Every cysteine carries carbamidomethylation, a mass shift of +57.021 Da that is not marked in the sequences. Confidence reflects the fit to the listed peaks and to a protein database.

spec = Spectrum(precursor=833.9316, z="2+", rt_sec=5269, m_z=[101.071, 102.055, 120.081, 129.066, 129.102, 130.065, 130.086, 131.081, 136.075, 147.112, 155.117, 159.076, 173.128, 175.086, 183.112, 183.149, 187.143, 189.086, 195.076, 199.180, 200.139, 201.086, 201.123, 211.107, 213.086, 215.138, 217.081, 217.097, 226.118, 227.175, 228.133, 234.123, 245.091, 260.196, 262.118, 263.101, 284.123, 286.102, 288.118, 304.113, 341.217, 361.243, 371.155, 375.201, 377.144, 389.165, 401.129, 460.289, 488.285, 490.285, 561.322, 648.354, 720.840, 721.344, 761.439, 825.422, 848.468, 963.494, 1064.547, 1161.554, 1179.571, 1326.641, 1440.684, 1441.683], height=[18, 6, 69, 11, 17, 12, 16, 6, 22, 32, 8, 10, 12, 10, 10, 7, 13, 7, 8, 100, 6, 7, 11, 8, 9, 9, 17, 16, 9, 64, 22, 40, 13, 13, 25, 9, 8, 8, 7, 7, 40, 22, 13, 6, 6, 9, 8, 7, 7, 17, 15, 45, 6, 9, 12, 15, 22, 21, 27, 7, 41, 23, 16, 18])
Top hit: ILNFDTDSISAETLK (confident)
Mass error: +1.5 ppm | Intensity explained: 84% | Observed mass: 1665.849 Da | Order not shown by the fragments: none
Assignments:
102.055,imm. E
120.081,imm. F
129.102,y1-H2O
130.086,y1-NH3
131.081,internal SA-CO
147.112,y1
159.076,internal SA
173.128,internal SI-CO
183.112,internal SI-H2O
187.143,internal TL-CO
189.086,internal DT-CO
199.180,a2
200.139,internal LN-CO
201.086,internal AE
201.123,internal SI
215.138,internal TL
217.081,internal DT
227.175,b2
228.133,internal LN
234.123,internal NF-CO
260.196,y2
262.118,internal NF
263.101,internal FD
286.102,internal TDS-H2O
288.118,internal SAE
304.113,internal TDS
341.217,b3
361.243,y3
375.201,internal LNF
377.144,internal NFD
389.165,internal SAET
460.289,a4
488.285,b4
490.285,y4
561.322,y5
648.354,y6
720.840,y13++
721.344,y13++ isotope
761.439,y7
825.422,p-NH3++
848.468,y8
963.494,y9
1064.547,y10
1161.554,y11-H2O
1179.571,y11
1326.641,y12
1440.684,y13
1441.683,y13 isotope

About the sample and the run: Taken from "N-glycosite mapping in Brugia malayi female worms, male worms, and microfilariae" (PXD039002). The sample material stems from Brugia malayi. Experimental condition: material: microfilariae; time: microfilariae; treatment: PNGase F deglycosylation in 18O water; extract: total tryptic peptides (no enrichment). Digestion protease: trypsin. Instrument: Q Exactive, HCD.